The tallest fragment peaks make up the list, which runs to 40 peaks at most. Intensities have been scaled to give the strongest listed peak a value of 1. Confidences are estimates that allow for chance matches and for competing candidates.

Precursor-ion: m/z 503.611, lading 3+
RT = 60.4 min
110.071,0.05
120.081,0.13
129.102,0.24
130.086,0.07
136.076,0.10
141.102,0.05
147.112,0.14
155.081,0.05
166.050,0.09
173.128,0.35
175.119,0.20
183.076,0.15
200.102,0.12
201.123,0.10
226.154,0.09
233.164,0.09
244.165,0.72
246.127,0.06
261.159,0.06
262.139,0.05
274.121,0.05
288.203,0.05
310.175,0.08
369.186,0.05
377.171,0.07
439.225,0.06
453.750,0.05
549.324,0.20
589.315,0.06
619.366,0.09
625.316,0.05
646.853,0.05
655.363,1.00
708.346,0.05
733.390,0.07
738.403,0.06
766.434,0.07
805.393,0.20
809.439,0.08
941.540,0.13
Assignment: AQPDRPVSLEQLR - 90%
Modifications: none
Formula: C64H109N21O21
Calculated mass: 1507.8107 Da
Matched intensity: 36%
Bond coverage: 5 of 12
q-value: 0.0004
Protein match: Acireductone dioxygenase (Adi1, Q99JT9)
Organism: Mus musculus
Residues the ladder does not order: A1-Q2, P3-D4, P6-Q11
Fragment assignments: 175.119 = y1; 183.076 = b2-17; 200.102 = b2; 288.203 = y2; 369.186 = internal PDR; 549.324 = y9(2+); 646.853 = y11-17(2+); 655.363 = y11(2+); 941.540 = y8

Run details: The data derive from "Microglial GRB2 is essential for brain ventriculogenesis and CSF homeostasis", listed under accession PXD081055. This sample is of Mus musculus origin. Experimental condition: material: whole brain; genotype: microglia-specific Grb2 knockout (Cx3cr1-Cre Grb2 fl/fl); health: hydrocephalus. Enzymatic digestion was performed using trypsin. Fragment spectra were generated by HCD and measured on Q Exactive Plus.